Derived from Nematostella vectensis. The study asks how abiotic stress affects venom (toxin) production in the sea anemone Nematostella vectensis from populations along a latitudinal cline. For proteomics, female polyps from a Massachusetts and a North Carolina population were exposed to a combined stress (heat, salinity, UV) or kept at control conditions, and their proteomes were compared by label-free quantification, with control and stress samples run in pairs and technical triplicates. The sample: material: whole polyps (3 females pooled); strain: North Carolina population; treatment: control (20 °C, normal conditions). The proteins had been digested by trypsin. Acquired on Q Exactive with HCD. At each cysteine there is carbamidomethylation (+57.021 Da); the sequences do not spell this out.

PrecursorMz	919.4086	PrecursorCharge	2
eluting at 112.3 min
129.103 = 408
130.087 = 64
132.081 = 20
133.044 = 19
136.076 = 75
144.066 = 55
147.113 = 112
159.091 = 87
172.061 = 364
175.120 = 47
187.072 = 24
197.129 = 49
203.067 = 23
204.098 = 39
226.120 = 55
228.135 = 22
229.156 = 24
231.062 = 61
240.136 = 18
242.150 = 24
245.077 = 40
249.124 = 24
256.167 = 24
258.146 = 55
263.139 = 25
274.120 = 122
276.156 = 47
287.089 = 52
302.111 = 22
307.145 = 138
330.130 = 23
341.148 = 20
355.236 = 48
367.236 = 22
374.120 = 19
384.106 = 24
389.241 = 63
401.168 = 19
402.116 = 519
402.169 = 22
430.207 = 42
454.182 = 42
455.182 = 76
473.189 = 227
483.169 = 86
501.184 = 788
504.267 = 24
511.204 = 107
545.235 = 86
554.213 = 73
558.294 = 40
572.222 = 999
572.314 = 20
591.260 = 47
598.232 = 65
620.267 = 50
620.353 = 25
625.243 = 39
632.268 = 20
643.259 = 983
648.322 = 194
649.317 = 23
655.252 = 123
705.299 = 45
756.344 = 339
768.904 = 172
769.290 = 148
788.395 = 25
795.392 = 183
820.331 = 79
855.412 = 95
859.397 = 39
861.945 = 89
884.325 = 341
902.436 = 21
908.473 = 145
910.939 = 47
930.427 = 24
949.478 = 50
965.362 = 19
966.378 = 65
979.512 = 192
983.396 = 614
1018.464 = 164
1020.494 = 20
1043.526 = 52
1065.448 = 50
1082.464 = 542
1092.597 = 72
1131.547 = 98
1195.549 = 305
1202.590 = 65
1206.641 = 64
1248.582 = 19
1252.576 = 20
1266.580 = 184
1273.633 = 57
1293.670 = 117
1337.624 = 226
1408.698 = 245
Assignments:
147.11: y1 +K
307.15: y2 +C
454.18: y3 +M(ox)
511.20: y4 +G
598.23: y5 +S
655.25: y6 +G
884.33: y8 +DN
983.40: y9 +V
1082.46: y10 +V
1195.55: y11 +L
1266.58: y12 +A
1337.62: y13 +A
172.06: b1 +(ac)-E
287.09: b2 +D
402.12: b3 +D
501.18: b4 +V
572.22: b5 +A
643.26: b6 +A
756.34: b7 +L
855.41: b8 +V
129.10: y1-18
130.09: y1-17
591.26: y6-64
705.30: y7-64
820.33: y8-64
966.38: y9-17
1018.46: y10-64
1131.55: y11-64
1202.59: y12-64
1248.58: y12-18
1273.63: y13-64
384.11: b3-18
483.17: b4-18
554.21: b5-18
625.24: b6-18
144.07: a1
374.12: a3
473.19: a4
203.07: int DD-28
231.06: int DD
242.15: int VAA
256.17: int AAL
330.13: int DDV
355.24: int VAAL
401.17: int DDVA
133.04: imm C(cam)
Rank 1: (ac)-EDDVAALVVDNGSGM(ox)CK
Estimated probability: 99%
Competing matches: nothing close
Modified residues: acetylation on the N-terminus and oxidation on M15
Calculated mass: 1836.7870 Da
Matched intensity: 73%
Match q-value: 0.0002
Protein match: Actin (NEMVEDRAFT_v1g169611, A7SEB1)
Precursor neutral mass: 1836.803 Da
Residues the ladder does not order: D10-N11